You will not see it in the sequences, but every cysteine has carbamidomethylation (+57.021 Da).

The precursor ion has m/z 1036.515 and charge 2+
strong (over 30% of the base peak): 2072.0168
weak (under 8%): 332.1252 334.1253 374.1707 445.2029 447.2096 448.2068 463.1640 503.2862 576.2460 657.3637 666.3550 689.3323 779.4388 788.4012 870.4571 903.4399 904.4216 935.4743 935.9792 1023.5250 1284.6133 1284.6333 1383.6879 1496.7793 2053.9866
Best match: MAMIELVDFNELYNGGKK (almost certain)
Chemical formula: C92H146N22O28S2
Theoretical neutral mass: 2071.0118 Da
Backbone bonds with an ion: 10 of 17
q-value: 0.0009
Source protein: Large ribosomal subunit protein bL17 (rplQ, A5FN14)
Protein positions: 110-127
Organism: Flavobacterium johnsoniae
Residues the ladder does not order: M1-A2, F9-E11, N14-K18
Peak identities:
- 334.1253: b3
- 374.1707: MIE internal
- 447.2096: b4
- 503.2862: y5
- 576.2460: b5
- 666.3550: y6
- 689.3323: b6
- 779.4388: y7
- 788.4012: b7
- 903.4399: b8
- 935.4743: y16^2
- 935.9792: y16^2 isotope
- 1284.6133: y11
- 1383.6879: y12
- 1496.7793: y13
- 2072.0168: prec

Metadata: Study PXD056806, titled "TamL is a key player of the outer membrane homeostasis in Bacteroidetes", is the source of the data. Taxon: Flavobacterium johnsoniae. Sample conditions: medium: CYE medium. Cleavage enzyme: trypsin. Instrument = timsTOF Pro.